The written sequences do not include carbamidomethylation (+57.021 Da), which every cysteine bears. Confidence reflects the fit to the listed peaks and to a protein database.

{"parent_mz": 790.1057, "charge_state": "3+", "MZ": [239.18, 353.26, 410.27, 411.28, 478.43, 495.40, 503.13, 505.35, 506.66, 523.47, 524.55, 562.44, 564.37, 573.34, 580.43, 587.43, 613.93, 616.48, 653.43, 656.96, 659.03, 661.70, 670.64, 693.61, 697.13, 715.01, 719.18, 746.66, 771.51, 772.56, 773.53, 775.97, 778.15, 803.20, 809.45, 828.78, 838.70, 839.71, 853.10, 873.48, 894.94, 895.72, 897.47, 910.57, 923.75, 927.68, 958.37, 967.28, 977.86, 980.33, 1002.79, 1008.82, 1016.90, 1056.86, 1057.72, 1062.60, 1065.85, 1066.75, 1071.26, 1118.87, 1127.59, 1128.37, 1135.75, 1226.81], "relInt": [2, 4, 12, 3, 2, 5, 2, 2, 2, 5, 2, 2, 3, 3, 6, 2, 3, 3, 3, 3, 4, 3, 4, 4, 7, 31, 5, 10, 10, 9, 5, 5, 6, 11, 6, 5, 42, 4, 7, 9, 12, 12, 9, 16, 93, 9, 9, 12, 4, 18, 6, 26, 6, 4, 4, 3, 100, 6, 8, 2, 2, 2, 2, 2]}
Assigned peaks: y21++ (1065.85); y18++ (923.75); y16++ (838.70); y20++ (1008.82); y19++ (980.33); b4 (410.27); y17++ (894.94); y15++ (803.20); y14++ (746.66); y13++ (697.13); b6 (580.43); b7 (693.61); b3 (353.26); y12++ (653.43); b4 isotope (411.28); b5-H2O (505.35); b2 (239.18)
Proposed peptide: (+26.02)-VLNGLGIALVSTSEGVITDKEAR (confidence 85%) / none of these (confidence 15%)
Modified residues: an acetaldehyde adduct on the N-terminus
Calculated monoisotopic mass: 2367.3009 Da
Share of listed intensity explained: 57%
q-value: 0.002
From protein: Small ribosomal subunit protein uS8 (rpsH, A6QJ78)
Position in protein: 97-119
Taxon: Staphylococcus aureus
Observed mass: 2367.295 Da
Residues whose order the peaks leave open: V1-L2, T12-R23

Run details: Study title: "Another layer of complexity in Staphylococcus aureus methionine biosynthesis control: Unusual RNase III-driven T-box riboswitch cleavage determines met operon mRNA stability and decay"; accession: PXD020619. The sample was sourced from Staphylococcus aureus subsp. aureus str. Newman. The sample: strain: Newman; material: cells; medium: chemically defined medium without methionine; treatment: methionine addition after methionine deprivation; dose: 10 mM methionine. Enzyme: trypsin. Expect fragment mass errors of up to 0.5 m/z.